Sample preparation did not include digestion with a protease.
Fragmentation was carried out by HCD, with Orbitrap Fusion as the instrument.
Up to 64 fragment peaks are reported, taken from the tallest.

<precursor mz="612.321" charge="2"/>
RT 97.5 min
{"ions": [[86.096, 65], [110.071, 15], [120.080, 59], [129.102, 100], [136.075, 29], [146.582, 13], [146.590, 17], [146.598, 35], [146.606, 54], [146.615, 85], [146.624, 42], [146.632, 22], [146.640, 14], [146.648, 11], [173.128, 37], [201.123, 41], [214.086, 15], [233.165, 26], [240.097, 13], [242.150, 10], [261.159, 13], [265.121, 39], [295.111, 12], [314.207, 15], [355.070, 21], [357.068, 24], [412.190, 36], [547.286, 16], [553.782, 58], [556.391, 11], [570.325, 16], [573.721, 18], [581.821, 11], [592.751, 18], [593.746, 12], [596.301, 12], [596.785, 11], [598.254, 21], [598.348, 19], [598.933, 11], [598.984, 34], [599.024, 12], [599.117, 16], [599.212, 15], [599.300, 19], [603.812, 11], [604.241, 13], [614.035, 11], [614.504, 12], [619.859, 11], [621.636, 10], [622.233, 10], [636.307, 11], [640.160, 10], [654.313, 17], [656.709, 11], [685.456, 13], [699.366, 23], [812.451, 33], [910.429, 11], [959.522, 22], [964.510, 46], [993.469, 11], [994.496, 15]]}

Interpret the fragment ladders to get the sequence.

The precursor ion (m/z 612.321, charge 2+) has a neutral mass of 1222.627 Da.

y ions in order from the C-terminus, measured from water plus a proton (19.018):
y2 265.121: +246.103 = a gap that could be M(+15.99) + V
y3 412.190: +147.069 = F
y5 654.313: +242.123 = a gap that could be E + L/I, or K + N
y7 910.429: +256.116 = tentatively Q + Q
Last y ion to whole peptide (MH+): 313.21 = residues not identified by this step

b ladder, starting at 1.007 for a proton, read from the N-terminus:
b2 201.123: +200.116 = a gap that could be L/I + S, or T + V
b3 314.207: +113.084 = L/I
b5 570.325: +256.118 = tentatively Q + Q
b6 699.366: +129.041 = E
b7 812.451: +113.085 = L/I
b8 959.522: +147.071 = F
From: last b ion; to: whole peptide (MH+ - H2O); difference: 246.10 = a gap that could be M(+15.99) + V

Putting the steps together: {200.116}L{256.118}ELF{246.103}. This is not a full sequence. L stands for leucine or isoleucine, which have the same mass.

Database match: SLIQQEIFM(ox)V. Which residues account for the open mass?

SL accounts for the 200.116 gap (calc. 200.116).
QQ accounts for the 256.118 gap (calc. 256.117).
M(ox)V accounts for the 246.103 gap (calc. 246.104).
Calculated mass 1222.627 Da; observed 1222.627 Da.

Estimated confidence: near certain
Peak assignments:
86.096 L/I immonium
120.080 F immonium
173.128 a2
201.123 b2
265.121 y2
314.207 b3
412.190 y3
570.325 b5
603.812 prec-NH3++
636.307 y5-H2O
654.313 y5
699.366 b6
812.451 b7
910.429 y7
959.522 b8